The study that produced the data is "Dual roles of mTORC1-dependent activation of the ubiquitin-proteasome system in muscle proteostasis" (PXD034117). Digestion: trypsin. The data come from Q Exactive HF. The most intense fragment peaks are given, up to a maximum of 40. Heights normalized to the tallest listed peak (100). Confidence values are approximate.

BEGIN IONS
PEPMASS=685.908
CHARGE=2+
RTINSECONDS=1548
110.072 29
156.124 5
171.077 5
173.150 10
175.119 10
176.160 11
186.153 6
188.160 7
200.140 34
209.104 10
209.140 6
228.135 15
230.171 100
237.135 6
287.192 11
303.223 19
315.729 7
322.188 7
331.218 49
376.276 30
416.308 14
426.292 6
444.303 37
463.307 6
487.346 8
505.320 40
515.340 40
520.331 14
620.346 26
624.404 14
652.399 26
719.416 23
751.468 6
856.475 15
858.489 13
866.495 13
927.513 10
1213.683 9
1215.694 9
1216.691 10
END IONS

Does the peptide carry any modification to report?
Yes, record a TMT 6/10/11-plex tag on the N-terminus.

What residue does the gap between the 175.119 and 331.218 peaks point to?
Difference 156.099, in line with arginine (R) (residue mass 156.101).

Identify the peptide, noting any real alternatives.
[+229.1629]-FRGEHALRR
Match probability: 95%
Lower-ranked matches: none in contention

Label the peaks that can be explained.
- 175.119: y_1
- 331.218: y_2
- 444.303: y_3
- 515.340: y_4
- 652.399: y_5
- 719.416: b_4
- 856.475: b_5
- 927.513: b_6
- 426.292: y_3-H2O
- 322.188: int. HAL
- 110.072: imm. H
- 230.171: cleaved tag

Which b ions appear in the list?
b4, b5 and b6.